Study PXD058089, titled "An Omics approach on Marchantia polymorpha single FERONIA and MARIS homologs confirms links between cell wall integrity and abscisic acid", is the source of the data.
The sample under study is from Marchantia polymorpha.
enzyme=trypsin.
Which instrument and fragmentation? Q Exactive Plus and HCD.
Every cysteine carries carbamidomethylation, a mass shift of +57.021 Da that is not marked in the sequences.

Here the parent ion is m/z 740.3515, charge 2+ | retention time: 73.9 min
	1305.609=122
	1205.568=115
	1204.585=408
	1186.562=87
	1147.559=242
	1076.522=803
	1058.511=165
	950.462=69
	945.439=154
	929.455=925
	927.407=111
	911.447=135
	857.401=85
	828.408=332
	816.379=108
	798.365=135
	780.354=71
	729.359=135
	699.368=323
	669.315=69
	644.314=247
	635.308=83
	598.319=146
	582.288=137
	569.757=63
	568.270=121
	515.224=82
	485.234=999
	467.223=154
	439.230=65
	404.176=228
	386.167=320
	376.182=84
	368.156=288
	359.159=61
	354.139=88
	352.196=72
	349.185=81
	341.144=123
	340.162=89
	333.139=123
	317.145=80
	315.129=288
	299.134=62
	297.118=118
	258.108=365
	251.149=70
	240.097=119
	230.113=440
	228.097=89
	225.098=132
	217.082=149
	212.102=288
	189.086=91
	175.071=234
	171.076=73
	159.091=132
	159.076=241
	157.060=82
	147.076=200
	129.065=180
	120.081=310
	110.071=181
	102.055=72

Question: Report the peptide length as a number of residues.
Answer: Peptide length = 14 residues.

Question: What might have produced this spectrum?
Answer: SSTGAFTETIHSEL
Conf.: very strong

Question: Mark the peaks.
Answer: 102.055 = immonium E; 110.071 = immonium H; 120.081 = immonium F; 129.065 = GA internal; 147.076 = a(2); 157.060 = b(2)-H2O; 159.076 = TG internal; 171.076 = ST-H2O internal; 175.071 = b(2); 189.086 = ST internal; 212.102 = TGA-H2O internal; 217.082 = SE internal; 225.098 = HS internal; 230.113 = TGA internal; 251.149 = IH internal; 258.108 = b(3)-H2O; 315.129 = b(4)-H2O; 317.145 = STGA internal; 333.139 = b(4); 352.196 = TIH internal; 354.139 = HSE internal; 376.182 = a(5); 386.167 = b(5)-H2O; 404.176 = b(5); 439.230 = TIHS internal; 467.223 = y(4)-H2O; 485.234 = y(4); 598.319 = y(5); 644.314 = y(12)-H2O++; 699.368 = y(6); 828.408 = y(7); 911.447 = y(8)-H2O; 929.455 = y(8); 1058.511 = y(9)-H2O; 1076.522 = y(9); 1147.559 = y(10); 1186.562 = y(11)-H2O; 1204.585 = y(11)